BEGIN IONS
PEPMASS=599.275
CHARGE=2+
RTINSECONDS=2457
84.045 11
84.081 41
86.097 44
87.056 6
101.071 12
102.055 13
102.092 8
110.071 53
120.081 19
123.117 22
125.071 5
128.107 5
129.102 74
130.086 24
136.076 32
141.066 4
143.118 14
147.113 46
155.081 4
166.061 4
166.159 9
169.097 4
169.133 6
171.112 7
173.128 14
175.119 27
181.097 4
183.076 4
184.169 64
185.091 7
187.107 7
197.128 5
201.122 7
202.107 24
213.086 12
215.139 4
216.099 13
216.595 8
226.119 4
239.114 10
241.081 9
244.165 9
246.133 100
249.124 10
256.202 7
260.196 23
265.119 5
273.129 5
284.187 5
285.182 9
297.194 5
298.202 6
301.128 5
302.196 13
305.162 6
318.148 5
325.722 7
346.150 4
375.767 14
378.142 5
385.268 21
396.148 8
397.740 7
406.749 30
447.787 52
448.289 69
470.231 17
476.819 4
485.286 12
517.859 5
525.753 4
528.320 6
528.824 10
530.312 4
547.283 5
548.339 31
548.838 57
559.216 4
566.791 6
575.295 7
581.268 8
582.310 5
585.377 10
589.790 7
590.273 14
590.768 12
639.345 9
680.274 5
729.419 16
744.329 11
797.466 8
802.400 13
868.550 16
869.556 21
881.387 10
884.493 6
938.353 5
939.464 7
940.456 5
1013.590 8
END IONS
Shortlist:
1. (+42.01)-SEHYSYELK: 0.50
Measured neutral mass: 1196.535 Da
Peak identities:
84.045,immonium E-18
84.081,immonium K-17
86.097,immonium L/I
102.055,a1
110.071,immonium H
129.102,y1-18
130.086,y1-17
136.076,immonium Y
147.113,y1
241.081,b2-18
260.196,y2
378.142,b3-18
396.148,b3
470.231,y7^2
525.753,y8-18^2
559.216,b4
590.273,parent-18^2
590.768,parent-17^2
639.345,y5
802.400,y6
938.353,b7
939.464,y7

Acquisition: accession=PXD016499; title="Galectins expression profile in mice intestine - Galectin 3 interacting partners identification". Source organism: Mus musculus. The enzyme used for digestion was trypsin. The experiment used HCD for fragmentation.